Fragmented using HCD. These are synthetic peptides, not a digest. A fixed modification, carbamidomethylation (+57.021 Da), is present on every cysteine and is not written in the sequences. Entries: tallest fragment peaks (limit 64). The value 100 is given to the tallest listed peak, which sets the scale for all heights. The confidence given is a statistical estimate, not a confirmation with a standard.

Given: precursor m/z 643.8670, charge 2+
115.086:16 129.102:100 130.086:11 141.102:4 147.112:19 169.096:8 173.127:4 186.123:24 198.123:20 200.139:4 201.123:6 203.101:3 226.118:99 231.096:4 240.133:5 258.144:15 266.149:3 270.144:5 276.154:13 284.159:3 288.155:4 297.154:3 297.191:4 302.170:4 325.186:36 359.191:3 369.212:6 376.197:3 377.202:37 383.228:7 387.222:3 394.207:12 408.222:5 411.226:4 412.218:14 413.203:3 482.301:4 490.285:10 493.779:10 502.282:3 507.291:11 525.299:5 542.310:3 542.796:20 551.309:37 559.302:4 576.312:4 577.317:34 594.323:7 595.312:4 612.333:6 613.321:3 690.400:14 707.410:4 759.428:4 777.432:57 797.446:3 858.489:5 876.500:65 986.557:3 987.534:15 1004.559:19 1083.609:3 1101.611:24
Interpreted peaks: 129.102 (y1-H2O); 130.086 (y1-NH3); 147.112 (y1); 169.096 (b2-NH3); 173.127 (internal SI-CO); 186.123 (b2); 198.123 (internal PQ-CO); 201.123 (internal SI); 203.101 (internal TE-CO); 226.118 (internal PQ); 231.096 (internal TE); 258.144 (y2-H2O); 266.149 (b3-NH3); 270.144 (internal SIS-H2O); 276.154 (y2); 284.159 (internal SIT-H2O); 288.155 (internal SIS); 302.170 (internal SIT); 325.186 (internal PQV); 359.191 (y3-H2O); 377.202 (y3); 387.222 (internal VSIS); 394.207 (b4-NH3); 412.218 (internal PQVS); 490.285 (y4); 493.779 (y9-H2O 2+); 525.299 (internal PQVSI); 542.310 (y10-H2O 2+); 542.796 (y10-NH3 2+); 551.309 (y10 2+); 559.302 (y5-H2O); 577.317 (y5); 612.333 (internal PQVSIS); 690.400 (y6); 759.428 (y7-H2O); 777.432 (y7); 797.446 (b8); 858.489 (y8-H2O); 876.500 (y8); 986.557 (y9-H2O); 987.534 (y9-NH3); 1004.559 (y9); 1083.609 (y10-H2O); 1101.611 (y10)
Possible peptides:
1) GKPQVSISITEK (99%)
Calculated mass: 1285.7242 Da | Neutral mass: 1285.719 Da | Order not fixed by the main ion series: G1-K2